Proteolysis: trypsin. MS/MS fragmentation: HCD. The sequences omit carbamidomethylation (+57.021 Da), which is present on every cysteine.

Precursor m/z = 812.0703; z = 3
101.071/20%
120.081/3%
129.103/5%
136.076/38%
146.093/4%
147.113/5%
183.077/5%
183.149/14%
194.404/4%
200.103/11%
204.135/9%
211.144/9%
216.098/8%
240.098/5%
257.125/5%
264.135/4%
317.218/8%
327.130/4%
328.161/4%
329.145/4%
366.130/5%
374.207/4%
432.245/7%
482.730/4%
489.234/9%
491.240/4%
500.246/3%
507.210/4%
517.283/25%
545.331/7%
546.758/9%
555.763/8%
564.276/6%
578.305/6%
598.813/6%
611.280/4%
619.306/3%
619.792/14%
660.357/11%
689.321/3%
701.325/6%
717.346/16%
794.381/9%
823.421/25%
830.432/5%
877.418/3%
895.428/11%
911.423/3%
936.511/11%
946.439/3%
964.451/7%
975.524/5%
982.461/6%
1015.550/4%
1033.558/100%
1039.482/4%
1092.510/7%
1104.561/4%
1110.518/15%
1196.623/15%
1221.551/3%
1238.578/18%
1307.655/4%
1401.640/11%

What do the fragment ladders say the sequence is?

The neutral mass is 2433.189 Da for the 3+ precursor at m/z 812.0703.

y ions in order from the C-terminus, measured from water plus a proton (19.018):
y1 147.113: +128.095 = K
y2 204.135: +57.022 = G
y3 317.218: +113.083 = L/I
y4 432.245: +115.027 = D
y5 545.331: +113.086 = L/I
y6 660.357: +115.026 = D
y7 823.421: +163.064 = Y
y8 936.511: +113.090 = L/I
y9 1033.558: +97.047 = P
y10 1196.623: +163.065 = Y
Interval from the last y ion to the full peptide (MH+): 1237.57 = an unassigned stretch

Start at 1.007 (a proton) and follow the b series from the N-terminus:
b2 200.103: +199.096 = a gap that may be A + Q (this step gives no order)
b3 328.161: +128.058 = Q
b5 578.305: +250.144 = a gap that may be H + L/I (this step gives no order)
b7 794.381: +216.076 = a gap that may be D + T, or E + S (this step gives no order)
b8 895.428: +101.047 = T
b9 982.461: +87.033 = S
b10 1110.518: +128.057 = Q
b11 1238.578: +128.060 = Q
b12 1401.640: +163.062 = Y

Combined: [199.096]Q[250.144][216.076]TSQQYPLYDLDLGK. These steps give only the mass of each gap. L = Leu or Ile.

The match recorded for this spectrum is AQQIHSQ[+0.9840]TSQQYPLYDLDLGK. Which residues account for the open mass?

AQ accounts for the 199.096 gap (calc. 199.096).
IH accounts for the 250.144 gap (calc. 250.143).
SQ[+0.9840] accounts for the 216.076 gap (calc. 216.075).
Its calculated mass is 2433.181 Da, and the precursor gives 2433.189.

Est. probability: 95%
Identified fragments: 147.113 y1, 204.135 y2, 317.218 y3, 432.245 y4, 545.331 y5, 660.357 y6, 823.421 y7, 936.511 y8, 1033.558 y9, 517.283 y9++, 1196.623 y10, 598.813 y10++, 200.103 b2, 328.161 b3, 578.305 b5, 794.381 b7, 895.428 b8, 982.461 b9, 1110.518 b10, 555.763 b10++, 1238.578 b11, 619.792 b11++, 1401.640 b12, 701.325 b12++, 129.103 y1-H2O, 1015.550 y9-H2O, 1307.655 y11-NH3, 183.077 b2-NH3, 877.418 b8-H2O, 964.451 b9-H2O, 482.730 b9-H2O++, 1092.510 b10-H2O, 546.758 b10-H2O++, 1221.551 b11-NH3, 611.280 b11-NH3++, 183.149 internal PL-CO, 211.144 internal PL, 216.098 internal SQ, 257.125 internal QQ, 374.207 internal YPL, 489.234 internal PLYD, 507.210 internal YDLD, 717.346 internal PLYDLD, 101.071 immonium Q, 136.076 immonium Y